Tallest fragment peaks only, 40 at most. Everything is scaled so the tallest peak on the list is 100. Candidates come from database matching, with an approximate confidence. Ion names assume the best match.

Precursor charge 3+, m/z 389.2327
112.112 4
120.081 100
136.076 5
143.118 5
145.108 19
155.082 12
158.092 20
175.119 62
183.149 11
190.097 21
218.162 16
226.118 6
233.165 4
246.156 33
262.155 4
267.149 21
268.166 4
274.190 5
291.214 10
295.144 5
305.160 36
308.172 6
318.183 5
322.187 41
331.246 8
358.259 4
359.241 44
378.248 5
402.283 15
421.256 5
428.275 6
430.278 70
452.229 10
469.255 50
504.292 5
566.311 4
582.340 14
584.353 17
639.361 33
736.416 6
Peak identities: 120.081 F immonium, 145.108 cleaved tag, 155.082 internal-PG, 158.092 y1-NH3, 175.119 y1, 218.162 a1, 226.118 internal-APG, 246.156 b1, 267.149 internal-FF-CO, 268.166 internal-PGL, 295.144 internal-FF, 305.160 y2-NH3, 318.183 internal-GLF, 322.187 y2, 331.246 a2, 359.241 b2, 402.283 a3, 430.278 b3, 452.229 y3-NH3, 469.255 y3, 582.340 y4, 584.353 b5, 639.361 y5, 736.416 y6
Leading candidate: (+144.10)-TLAPGLFFR, 99%
Precursor mass error: -1.2 ppm | Observed mass: 1164.676 Da | Stretches of unproven order: none

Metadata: Source species: Mus musculus. Sample conditions: material: sperm; itraq mix: Cmtm4 knockout and wild type. Protease used: trypsin. Run on Q Exactive.